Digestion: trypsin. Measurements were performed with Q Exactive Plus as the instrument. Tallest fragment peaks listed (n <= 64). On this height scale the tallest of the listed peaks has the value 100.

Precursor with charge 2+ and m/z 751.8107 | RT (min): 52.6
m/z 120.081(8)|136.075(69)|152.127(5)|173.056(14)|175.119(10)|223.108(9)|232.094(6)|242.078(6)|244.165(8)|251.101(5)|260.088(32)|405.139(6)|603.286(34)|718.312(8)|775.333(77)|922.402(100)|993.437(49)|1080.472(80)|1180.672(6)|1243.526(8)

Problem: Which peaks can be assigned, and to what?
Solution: 175.119 (y1 +R) | 603.286 (y5) | 718.312 (y6 +D) | 775.333 (y7 +G) | 922.402 (y8 +F) | 993.437 (y9 +A) | 1080.472 (y10 +S) | 1243.526 (y11 +Y) | 173.056 (b2 +DG) | 260.088 (b3 +S) | 242.078 (b3-H2O) | 405.139 (b4-H2O) | 232.094 (a3) | 223.108 (SY-CO internal) | 251.101 (SY internal) | 120.081 (imm F) | 136.075 (imm Y)

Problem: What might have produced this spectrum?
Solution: DGSYSAFGDQNGER [high]

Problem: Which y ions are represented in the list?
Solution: y1, y5, y6, y7, y8, y9, y10 and y11.